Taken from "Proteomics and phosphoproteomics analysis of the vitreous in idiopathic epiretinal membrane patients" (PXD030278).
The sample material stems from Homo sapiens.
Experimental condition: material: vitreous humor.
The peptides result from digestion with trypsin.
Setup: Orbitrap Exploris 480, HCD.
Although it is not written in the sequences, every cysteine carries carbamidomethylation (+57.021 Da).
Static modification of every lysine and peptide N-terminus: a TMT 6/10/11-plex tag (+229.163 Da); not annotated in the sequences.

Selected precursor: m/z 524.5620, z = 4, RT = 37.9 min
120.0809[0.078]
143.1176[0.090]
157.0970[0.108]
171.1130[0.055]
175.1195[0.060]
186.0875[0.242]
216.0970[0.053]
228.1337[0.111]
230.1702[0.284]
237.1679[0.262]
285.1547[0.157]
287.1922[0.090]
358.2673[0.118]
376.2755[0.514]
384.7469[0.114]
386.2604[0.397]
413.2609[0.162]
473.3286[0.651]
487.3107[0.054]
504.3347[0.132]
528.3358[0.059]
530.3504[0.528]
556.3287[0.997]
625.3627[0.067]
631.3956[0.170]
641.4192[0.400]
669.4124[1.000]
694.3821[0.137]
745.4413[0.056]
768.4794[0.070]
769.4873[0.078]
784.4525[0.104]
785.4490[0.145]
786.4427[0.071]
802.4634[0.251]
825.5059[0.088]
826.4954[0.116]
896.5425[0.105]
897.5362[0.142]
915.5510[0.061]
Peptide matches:
* GVP[Oxidation]GIVGAVGQIGNTGPK 0.75
Annotated peaks:
120.0809[0.078] = ?
143.1176[0.090] = GI-CO internal
157.0970[0.108] = VG internal
171.1130[0.055] = GI internal
175.1195[0.060] = ?
186.0875[0.242] = GQ internal
216.0970[0.053] = NT internal
228.1337[0.111] = VGA internal
230.1702[0.284] = tag ion
237.1679[0.262] = y2++
285.1547[0.157] = VGQ internal
287.1922[0.090] = b1+
358.2673[0.118] = a2+
376.2755[0.514] = y1+
384.7469[0.114] = ?
386.2604[0.397] = b2+
413.2609[0.162] = ?
473.3286[0.651] = y2+
487.3107[0.054] = ?
504.3347[0.132] = ?
528.3358[0.059] = a4+
530.3504[0.528] = y3+
556.3287[0.997] = b4+
625.3627[0.067] = ?
631.3956[0.170] = y4+
641.4192[0.400] = a5+
669.4124[1.000] = b5+
694.3821[0.137] = ?
745.4413[0.056] = y5+
768.4794[0.070] = b6+
769.4873[0.078] = ?
784.4525[0.104] = y6-H2O+
785.4490[0.145] = ?
786.4427[0.071] = ?
802.4634[0.251] = y6+
825.5059[0.088] = b7+
826.4954[0.116] = ?
896.5425[0.105] = b8+
897.5362[0.142] = y7-H2O+
915.5510[0.061] = y7+